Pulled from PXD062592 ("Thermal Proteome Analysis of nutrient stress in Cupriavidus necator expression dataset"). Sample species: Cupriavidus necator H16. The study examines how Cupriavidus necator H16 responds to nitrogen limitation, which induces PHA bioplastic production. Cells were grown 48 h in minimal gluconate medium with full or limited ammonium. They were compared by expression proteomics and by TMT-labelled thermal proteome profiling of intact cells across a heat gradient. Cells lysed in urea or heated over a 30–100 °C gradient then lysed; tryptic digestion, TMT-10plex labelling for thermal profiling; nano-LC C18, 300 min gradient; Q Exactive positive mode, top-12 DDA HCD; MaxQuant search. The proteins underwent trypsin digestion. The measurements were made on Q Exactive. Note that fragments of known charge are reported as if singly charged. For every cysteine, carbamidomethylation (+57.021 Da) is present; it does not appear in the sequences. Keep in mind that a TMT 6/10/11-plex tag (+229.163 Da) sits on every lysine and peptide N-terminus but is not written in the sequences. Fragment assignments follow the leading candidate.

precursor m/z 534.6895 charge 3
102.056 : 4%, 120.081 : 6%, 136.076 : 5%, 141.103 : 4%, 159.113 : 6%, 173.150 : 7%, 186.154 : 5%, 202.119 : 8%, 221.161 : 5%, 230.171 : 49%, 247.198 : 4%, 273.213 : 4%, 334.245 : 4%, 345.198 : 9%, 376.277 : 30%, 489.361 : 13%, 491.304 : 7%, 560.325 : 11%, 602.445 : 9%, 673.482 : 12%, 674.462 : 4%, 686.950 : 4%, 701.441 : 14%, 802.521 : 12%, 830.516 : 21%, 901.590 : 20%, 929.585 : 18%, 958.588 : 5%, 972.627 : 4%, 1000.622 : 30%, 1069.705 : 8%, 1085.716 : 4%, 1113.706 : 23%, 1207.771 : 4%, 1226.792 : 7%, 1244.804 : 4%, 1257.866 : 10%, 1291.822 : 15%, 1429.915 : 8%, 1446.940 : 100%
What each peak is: 376.277 (y1), 489.361 (y2), 602.445 (y3), 673.482 (y4), 1257.866 (y7), 345.198 (b1), 830.516 (b3), 929.585 (b4), 1000.622 (b5), 1113.706 (b6), 1226.792 (b7), 674.462 (a2), 802.521 (a3), 901.590 (a4), 972.627 (a5), 1085.716 (a6), 230.171 (whole tag)
Likeliest peptide: DKQVALIK
P(correct): 99%
Modifications: only the fixed ones; Chemical formula: C65[13C]12H135N14[15N]3O18; Explained intensity: 53%; Cleavages seen: 6 of 7; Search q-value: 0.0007; Taxon: Cupriavidus necator; Neutral mass: 1601.047 Da; Order not fixed by the main ion series: K2-Q3